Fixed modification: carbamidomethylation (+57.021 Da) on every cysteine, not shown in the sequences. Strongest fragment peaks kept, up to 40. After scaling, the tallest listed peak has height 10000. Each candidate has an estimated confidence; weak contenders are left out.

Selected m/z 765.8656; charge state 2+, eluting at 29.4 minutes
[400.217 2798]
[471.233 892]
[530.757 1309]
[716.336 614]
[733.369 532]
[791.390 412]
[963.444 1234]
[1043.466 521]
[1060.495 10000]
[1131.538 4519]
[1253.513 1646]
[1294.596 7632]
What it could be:
* VHYAPPWNYNGGR, fairly confident, 90%
Chemical formula: C71H95N21O18 | Error: +0.2 ppm | Cleavages seen: 5 of 12 | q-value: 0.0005 | From protein: (thale cress) hypothetical protein (At3g60810, A0A384LPW6) | Residues: 100-112 | Organism: Arabidopsis thaliana | Measured neutral mass: 1529.717 Da
Identified fragments: y8+ at 963.444, y9+ at 1060.495, y9++ at 530.757, y10+ at 1131.538, y11+ at 1294.596, y12++ at 716.336, b4+ at 471.233, y9-NH3+ at 1043.466

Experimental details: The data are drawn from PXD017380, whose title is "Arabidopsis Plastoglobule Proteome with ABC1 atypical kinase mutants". The sample was obtained from Arabidopsis thaliana. Sample conditions: strain: Col-0; time: 2.5 weeks growth; medium: soil, 16 hour photoperiod. Proteins were cut into peptides with trypsin. Acquisition instrument: Q Exactive.